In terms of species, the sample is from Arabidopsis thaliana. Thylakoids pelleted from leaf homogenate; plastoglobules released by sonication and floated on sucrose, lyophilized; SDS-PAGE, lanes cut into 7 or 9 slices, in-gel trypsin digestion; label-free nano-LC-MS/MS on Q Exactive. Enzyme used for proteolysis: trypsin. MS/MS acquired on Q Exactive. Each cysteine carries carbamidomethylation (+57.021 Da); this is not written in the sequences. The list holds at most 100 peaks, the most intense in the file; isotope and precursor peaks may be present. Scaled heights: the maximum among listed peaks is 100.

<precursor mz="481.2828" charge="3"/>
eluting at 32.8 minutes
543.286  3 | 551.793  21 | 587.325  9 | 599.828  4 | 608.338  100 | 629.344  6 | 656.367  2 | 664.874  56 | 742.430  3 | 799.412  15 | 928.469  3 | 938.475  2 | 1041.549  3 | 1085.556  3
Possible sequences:
#1 ILLFRPDQNGLR: 90%
Formula: C65H108N20O17
Theoretical neutral mass: 1440.8201 Da
Precursor mass error: +4.5 ppm
Cleavages seen: 5 of 11
Precursor neutral mass: 1440.827 Da
Stretches of unproven order: F4-R5, P6-D7, Q8-R12
Ions assigned: 543.286 = y(9)-NH3^2, 551.793 = y(9)^2, 587.325 = y(5), 599.828 = y(10)-NH3^2, 608.338 = y(10)^2, 656.367 = y(11)-NH3^2, 664.874 = y(11)^2, 799.412 = y(7), 938.475 = y(8)-NH3, 1085.556 = y(9)-NH3